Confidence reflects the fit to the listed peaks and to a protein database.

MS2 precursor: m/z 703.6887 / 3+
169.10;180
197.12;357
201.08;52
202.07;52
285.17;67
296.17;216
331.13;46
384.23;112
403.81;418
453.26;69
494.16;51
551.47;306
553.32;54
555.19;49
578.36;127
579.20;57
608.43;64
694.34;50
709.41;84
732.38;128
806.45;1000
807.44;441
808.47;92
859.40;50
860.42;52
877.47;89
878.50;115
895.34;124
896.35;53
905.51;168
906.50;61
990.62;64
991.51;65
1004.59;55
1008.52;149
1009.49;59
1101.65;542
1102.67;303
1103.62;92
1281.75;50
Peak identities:
ion	m/z
y8	806.45
y11	1101.65
y8 M+1	807.44
y8(2+)	403.81
y11(2+)	551.47
y11 M+1	1102.67
y9	905.51
b9	1008.52
b7	732.38
y6	578.36
b8	895.34
b8-NH3	878.50
b4-H2O	384.23
b8-H2O	877.47
y7	709.41
y9(2+)	453.26
b3-H2O	285.17
b9-NH3	991.51
b9-H2O	990.62
y9 M+1	906.50
b9 M+1	1009.49
y6 M+1	579.20
y10	1004.59
b10(2+)	553.32
b8 M+1	896.35
b2	202.07
Sequence: NSTVSQDYIPVVPMGTSVSK
Est. probability: 0.90
Alternative assignments: none
Monoisotopic mass: 2108.0460 Da; Precursor error: -0.8 ppm; Share of listed intensity explained: 77%; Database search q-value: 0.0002; Protein: Ig domain protein group 2 domain protein (Ccel_2358, B8I5F6); Residues: 131-150; Organism: Ruminiclostridium cellulolyticum; Measured neutral mass: 2108.044 Da

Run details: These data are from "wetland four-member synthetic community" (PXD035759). Sample details: organism: Ruminiclostridium cellulolyticum + Desulfovibrio vulgaris + Methanospirillum hungatei + Methanosaeta concilii; strain: H10 + Hildenborough + JF-1 + GP6; material: cells (quad-culture cell pellet); medium: modified VM medium with 10 g/L cellulose. The proteins were cleaved with trypsin. Run on LTQ Orbitrap Elite, fragmented with HCD. MS2 resolution: low (0.5 m/z tolerance).